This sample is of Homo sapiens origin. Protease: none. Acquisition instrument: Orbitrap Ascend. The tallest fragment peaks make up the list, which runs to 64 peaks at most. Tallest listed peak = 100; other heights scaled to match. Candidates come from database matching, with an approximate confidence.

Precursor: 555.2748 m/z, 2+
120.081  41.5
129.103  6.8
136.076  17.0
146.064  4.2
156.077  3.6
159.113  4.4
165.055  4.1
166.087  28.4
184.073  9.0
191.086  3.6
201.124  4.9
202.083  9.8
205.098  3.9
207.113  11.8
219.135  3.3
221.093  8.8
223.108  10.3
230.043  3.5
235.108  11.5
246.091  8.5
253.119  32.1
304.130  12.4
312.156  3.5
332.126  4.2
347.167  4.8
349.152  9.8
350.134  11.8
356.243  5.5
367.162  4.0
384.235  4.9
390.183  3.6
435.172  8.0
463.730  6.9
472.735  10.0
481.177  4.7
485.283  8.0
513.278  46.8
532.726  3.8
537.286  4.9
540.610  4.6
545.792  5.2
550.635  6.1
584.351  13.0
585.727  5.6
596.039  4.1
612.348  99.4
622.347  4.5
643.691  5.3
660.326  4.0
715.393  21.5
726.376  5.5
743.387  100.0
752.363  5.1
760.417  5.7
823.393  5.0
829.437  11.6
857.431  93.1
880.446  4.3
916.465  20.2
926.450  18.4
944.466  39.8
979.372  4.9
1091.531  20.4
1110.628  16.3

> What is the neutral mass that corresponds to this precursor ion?
The value is 1108.535 Da, the product of (m/z − 1.00728) and 2.

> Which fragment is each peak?
166.087 = y1, 253.119 = y2, 367.162 = y3, 384.235 = b3, 513.278 = b4, 612.348 = b5, 743.387 = b6, 857.431 = b7, 944.466 = b8, 472.735 = b8++, 235.108 = y2-H2O, 349.152 = y3-H2O, 350.134 = y3-NH3, 481.177 = y4-NH3, 926.450 = b8-H2O, 463.730 = b8-H2O++, 356.243 = a3, 485.283 = a4, 584.351 = a5, 715.393 = a6, 829.437 = a7, 916.465 = a8, 184.073 = internal-NS-H2O, 202.083 = internal-NS, 246.091 = internal-MN, 120.081 = immonium F

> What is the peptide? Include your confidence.
RNIEVMNSF, 0.99

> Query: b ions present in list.
b3, b4, b5, b6, b7 and b8.